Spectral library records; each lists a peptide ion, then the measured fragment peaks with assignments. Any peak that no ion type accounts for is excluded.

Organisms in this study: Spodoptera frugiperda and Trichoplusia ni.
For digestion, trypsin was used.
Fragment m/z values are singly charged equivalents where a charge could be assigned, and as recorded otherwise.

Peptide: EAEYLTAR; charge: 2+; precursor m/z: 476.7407
136.076:1000 <imm. Y>
158.092:72 <y1-NH3>
173.092:261 <a2>
175.119:471 <y1>
183.076:256 <b2-H2O>
201.087:133 <b2>
246.156:147 <y2>
312.119:132 <b3-H2O>
330.130:45 <b3>
347.203:641 <y3>
460.288:503 <y4>
605.345:48 <y5-H2O>
623.351:435 <y5>
734.380:130 <y6-H2O>
752.394:231 <y6>
Estimated confidence: 99%

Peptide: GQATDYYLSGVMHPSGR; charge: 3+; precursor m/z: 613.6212
110.072:373 <imm. H>
136.076:947 <imm. Y>
145.097:46 <int. AT-CO>
155.081:96 <int. AT-H2O>
158.092:77 <a2>
169.061:588 <b2-NH3>
173.092:68 <int. AT>
173.129:103 <int. LS-CO>
175.119:170 <y1>
183.113:45 <int. LS-H2O>
185.092:45 <int. PS>
186.087:1000 <b2>
199.072:43 <int. TD-H2O>
201.123:119 <int. LS>
217.082:166 <int. TD>
232.140:59 <y2>
240.098:75 <b3-NH3>
244.129:49 <int. SGV>
251.103:207 <int. DY-CO>
257.124:184 <b3>
270.108:157 <int. ATD-H2O>
279.098:147 <int. DY>
288.119:141 <int. ATD>
299.140:214 <int. YY-CO>
327.134:138 <int. YY>
380.144:211 <int. TDY>
399.197:80 <y4-NH3>
416.225:891 <y4>
442.160:96 <int. DYY>
451.181:47 <int. ATDY>
535.268:79 <y5-H2O>
553.285:347 <y5>
684.324:395 <y6>
783.398:83 <y7>
823.386:72 <y8-NH3>
840.414:480 <y8>
927.445:864 <y9>
1040.530:624 <y10>
1203.591:309 <y11>
Estimated confidence: 99%

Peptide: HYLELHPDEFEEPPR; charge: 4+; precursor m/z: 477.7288
110.072:696 <imm. H>
112.087:30 <imm. R-NH3>
120.081:1000 <imm. F>
136.076:95 <imm. Y>
158.092:50 <y1-NH3>
175.119:497 <y1>
185.116:171 <y3++>
213.087:155 <int. PD>
251.150:69 <int. LH>
255.145:85 <y2-NH3>
272.172:290 <y2>
273.135:200 <a2>
301.129:256 <b2>
342.130:179 <int. PDE>
351.214:54 <y3-H2O>
352.197:45 <y3-NH3>
369.224:720 <y3>
396.201:43 <b3-H2O>
414.211:34 <b3>
480.255:73 <y4-H2O>
489.196:45 <int. PDEF>
493.278:56 <int. LELH>
498.268:124 <y4>
543.256:76 <b4>
609.297:42 <y5-H2O>
627.305:67 <y5>
628.346:53 <a5>
656.340:156 <b5>
765.404:122 <a6>
793.399:242 <b6>
1005.479:255 <b8>
1106.525:142 <a9>
1134.522:384 <b9>
1281.588:90 <b10>
Estimated confidence: 99%

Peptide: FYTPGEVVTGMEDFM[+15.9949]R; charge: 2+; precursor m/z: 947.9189
120.081:465 <imm. F>
136.076:487 <imm. Y>
175.119:333 <y1>
238.118:116 <int. TPG-H2O>
256.129:163 <int. TPG>
283.144:1000 <a2>
284.123:896 <int. PGE>
286.139:120 <int. GEV>
311.139:574 <b2>
383.192:722 <int. PGEV>
385.168:142 <int. TPGE>
405.224:299 <y3-CH4SO>
412.184:153 <b3>
469.221:197 <y3>
482.262:157 <int. PGEVV>
520.249:110 <y4-CH4SO>
649.292:76 <y5-CH4SO>
780.329:89 <y6-CH4SO>
837.353:415 <y7-CH4SO>
844.326:53 <y6>
901.351:307 <y7>
938.400:778 <y8-CH4SO>
1002.398:533 <y8>
1037.467:679 <y9-CH4SO>
1083.454:60 <y9-H2O>
1101.468:379 <y9>
1136.537:368 <y10-CH4SO>
1200.539:177 <y10>
1265.581:117 <y11-CH4SO>
1322.597:229 <y12-CH4SO>
1386.600:97 <y12>
1419.653:733 <y13-CH4SO>
1483.653:176 <y13>
1520.707:58 <y14-CH4SO>
Estimated confidence: 99%

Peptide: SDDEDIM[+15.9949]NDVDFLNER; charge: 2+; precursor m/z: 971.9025
120.081:203 <imm. F>
175.119:545 <y1>
203.066:303 <b2>
300.083:128 <b3-H2O>
304.161:192 <y2>
360.104:532 <int. DDE>
401.177:185 <y3-NH3>
418.207:456 <y3>
447.134:121 <b4>
531.287:323 <y4>
544.153:259 <b5-H2O>
562.162:414 <b5>
678.356:1000 <y5>
793.383:693 <y6>
892.451:604 <y7>
1007.479:419 <y8>
1104.501:131 <y9-NH3>
1121.522:727 <y9>
1204.557:903 <y10-CH4SO>
1268.557:333 <y10>
1317.639:106 <y11-CH4SO>
1432.667:141 <y12-CH4SO>
Estimated confidence: 99%

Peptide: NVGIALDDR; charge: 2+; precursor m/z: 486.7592
112.087:27 <imm. R-NH3>
129.102:237 <int. VG-CO>
143.118:44 <int. GI-CO>
157.097:18 <int. VG>
157.109:12 <y1-H2O>
157.133:33 <int. IA-CO>
158.092:56 <y1-NH3>
171.113:43 <int. GI>
175.119:425 <y1>
185.128:37 <int. IA>
186.124:1000 <a2>
197.092:40 <b2-NH3>
201.123:163 <int. LD-CO>
214.119:389 <b2>
229.118:173 <int. LD>
242.150:77 <int. GIA>
254.112:60 <b3-NH3>
271.140:138 <b3>
273.119:39 <y2-NH3>
290.146:485 <y2>
300.155:45 <int. ALD>
341.219:31 <int. VGIA>
388.146:38 <y3-NH3>
405.172:45 <y3>
501.229:20 <y4-NH3>
518.257:69 <y4>
550.338:12 <b6-H2O>
572.266:21 <y5-NH3>
589.297:264 <y5>
702.374:72 <y6>
742.375:32 <y7-NH3>
759.399:791 <y7>
Estimated confidence: 99%